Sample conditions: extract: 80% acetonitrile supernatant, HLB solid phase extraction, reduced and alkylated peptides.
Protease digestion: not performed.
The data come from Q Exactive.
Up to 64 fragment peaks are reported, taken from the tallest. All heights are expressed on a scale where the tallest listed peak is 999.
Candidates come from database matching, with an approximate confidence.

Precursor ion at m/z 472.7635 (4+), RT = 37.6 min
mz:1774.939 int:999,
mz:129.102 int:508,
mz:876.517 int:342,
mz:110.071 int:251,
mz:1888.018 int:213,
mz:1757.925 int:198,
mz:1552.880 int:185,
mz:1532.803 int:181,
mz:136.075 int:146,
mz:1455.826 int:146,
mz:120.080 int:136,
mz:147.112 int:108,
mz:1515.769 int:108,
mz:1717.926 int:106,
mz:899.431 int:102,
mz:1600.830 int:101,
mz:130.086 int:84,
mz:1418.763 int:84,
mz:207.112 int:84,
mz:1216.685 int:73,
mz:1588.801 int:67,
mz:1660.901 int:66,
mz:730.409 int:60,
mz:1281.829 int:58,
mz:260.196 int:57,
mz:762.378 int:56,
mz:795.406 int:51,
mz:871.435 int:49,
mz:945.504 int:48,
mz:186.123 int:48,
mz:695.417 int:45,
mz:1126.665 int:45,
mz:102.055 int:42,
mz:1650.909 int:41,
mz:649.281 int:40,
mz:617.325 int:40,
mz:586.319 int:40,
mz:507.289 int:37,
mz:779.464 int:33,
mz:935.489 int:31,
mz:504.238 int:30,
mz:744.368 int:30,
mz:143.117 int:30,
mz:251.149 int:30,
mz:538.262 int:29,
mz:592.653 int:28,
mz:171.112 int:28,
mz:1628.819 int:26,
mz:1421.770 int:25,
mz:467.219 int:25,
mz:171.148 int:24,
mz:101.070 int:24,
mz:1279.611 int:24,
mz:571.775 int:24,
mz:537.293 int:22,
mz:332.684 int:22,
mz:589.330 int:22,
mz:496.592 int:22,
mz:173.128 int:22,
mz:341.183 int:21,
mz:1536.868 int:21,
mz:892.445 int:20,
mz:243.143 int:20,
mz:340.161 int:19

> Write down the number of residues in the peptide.
Residue count: 16.

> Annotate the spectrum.
147.11 (y1), 260.20 (y2), 779.46 (y6), 876.52 (y7), 507.29 (y8^2), 1126.67 (y9), 1418.76 (y11), 1532.80 (y12), 1660.90 (y13), 1717.93 (y14), 1774.94 (y15), 171.11 (b2), 762.38 (b7), 1515.77 (b13), 1628.82 (b14), 129.10 (y1-H2O), 130.09 (y1-NH3), 1757.93 (y15-NH3), 744.37 (b7-H2O), 143.12 (a2), 1888.02 (prec), 186.12 (GK internal), 243.14 (KN internal), 251.15 (LH internal), 341.18 (PDK internal), 617.33 (PDKYI internal), 730.41 (PDKYIL internal), 102.06 (imm(E)), 110.07 (imm(H)), 136.08 (imm(Y))

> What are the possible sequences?
LGGKNYELHPDKYILK [secure]

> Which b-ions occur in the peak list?
b2, b7, b13 and b14.

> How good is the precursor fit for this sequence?
Error -0.3 ppm vs. calculated m/z 472.7636.